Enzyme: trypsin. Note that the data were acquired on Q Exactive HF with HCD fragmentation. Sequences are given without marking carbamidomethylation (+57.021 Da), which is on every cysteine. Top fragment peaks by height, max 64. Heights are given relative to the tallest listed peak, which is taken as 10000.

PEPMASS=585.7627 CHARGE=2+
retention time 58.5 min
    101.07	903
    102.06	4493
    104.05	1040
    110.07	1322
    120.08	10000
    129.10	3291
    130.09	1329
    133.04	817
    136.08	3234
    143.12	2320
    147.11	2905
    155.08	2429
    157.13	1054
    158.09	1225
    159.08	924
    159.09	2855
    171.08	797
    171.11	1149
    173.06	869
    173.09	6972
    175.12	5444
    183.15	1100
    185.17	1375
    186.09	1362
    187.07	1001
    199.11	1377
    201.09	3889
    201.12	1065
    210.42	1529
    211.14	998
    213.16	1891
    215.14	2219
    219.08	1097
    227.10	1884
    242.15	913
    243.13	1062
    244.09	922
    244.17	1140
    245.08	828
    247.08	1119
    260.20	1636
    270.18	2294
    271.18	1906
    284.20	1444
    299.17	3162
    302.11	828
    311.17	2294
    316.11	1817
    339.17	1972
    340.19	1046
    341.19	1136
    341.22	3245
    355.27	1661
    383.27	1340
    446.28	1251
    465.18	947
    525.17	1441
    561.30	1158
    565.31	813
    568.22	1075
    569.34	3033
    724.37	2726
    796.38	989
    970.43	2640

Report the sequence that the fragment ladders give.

Neutral mass 1169.511 Da (precursor m/z 585.7627, 2+).

From the C-terminus, the y series, with water plus one proton (19.018) as its origin:
y1 147.11: +128.09 = K
y2 260.20: +113.09 = L/I
y3 446.28: +186.08 = W
y4 561.30: +115.02 = D
y5 724.37: +163.07 = Y
y7 970.43: +246.06 = a gap (could be D + M, in either order)
The whole peptide (MH+) lies 200.09 above the last y ion, matching a gap (could be A + E, in either order)

b series read N-terminus first; origin at a proton (1.007):
b2 201.09: +200.08 = a gap (could be A + E, in either order)
b3 316.11: +115.02 = D

Given the precursor mass, the b ion at 316.11 and the y ion at 724.37 break bonds that are 131.05 apart: M

Putting the steps together: [200.08 Da]DMYDWLK. This is not a full sequence. L is written for L/I.

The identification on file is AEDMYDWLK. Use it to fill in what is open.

200.08: AE, 200.080 by calculation
Total: 1169.506 Da calculated, 1169.511 Da from the precursor.

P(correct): 0.99
Identified fragments: 147.11: y1+, 260.20: y2+, 446.28: y3+, 561.30: y4+, 724.37: y5+, 970.43: y7+, 201.09: b2+, 316.11: b3+, 129.10: y1-H2O+, 130.09: y1-NH3+, 173.09: a2+, 465.18: int YDW, 525.17: int DMYD, 102.06: E immonium, 104.05: M immonium, 136.08: Y immonium, 159.09: W immonium